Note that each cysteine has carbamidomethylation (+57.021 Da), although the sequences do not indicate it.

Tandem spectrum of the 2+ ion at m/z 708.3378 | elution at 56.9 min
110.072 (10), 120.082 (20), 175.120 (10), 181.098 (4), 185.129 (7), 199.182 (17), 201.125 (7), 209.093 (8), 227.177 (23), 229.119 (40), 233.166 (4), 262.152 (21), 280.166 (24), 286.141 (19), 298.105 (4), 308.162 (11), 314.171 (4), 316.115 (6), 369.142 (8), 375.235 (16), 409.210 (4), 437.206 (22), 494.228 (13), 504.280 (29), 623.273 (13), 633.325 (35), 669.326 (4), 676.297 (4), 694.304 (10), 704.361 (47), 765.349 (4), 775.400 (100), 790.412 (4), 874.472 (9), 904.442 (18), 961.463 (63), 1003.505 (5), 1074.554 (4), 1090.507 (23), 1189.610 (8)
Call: EPVEGEAAEELSR
Estimated confidence: very strong
Elemental formula: C58H94N16O25; Mass error: +2.4 ppm; Source protein: DNA-directed RNA polymerases I and III subunit RPAC1 (POLR1C, O15160); Position in protein: 243-255; Order not shown by the fragments: E1-V3
Matched peaks:
y1	175.120
y2	262.152
y3	375.235
y4	504.280
y5	633.325
y6	704.361
y7	775.400
y8	904.442
y9	961.463
y10	1090.507
b2-H2O	209.093
b3-H2O	308.162
b4-H2O	437.206
b5-H2O	494.228
b6-H2O	623.273
b7-H2O	694.304
b8-H2O	765.349
int. LS	201.125
int. VE	229.119
int. VEG	286.141
int. EGE-H2O	298.105
int. EGE	316.115

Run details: Sample organism: Homo sapiens. Frag. method: HCD.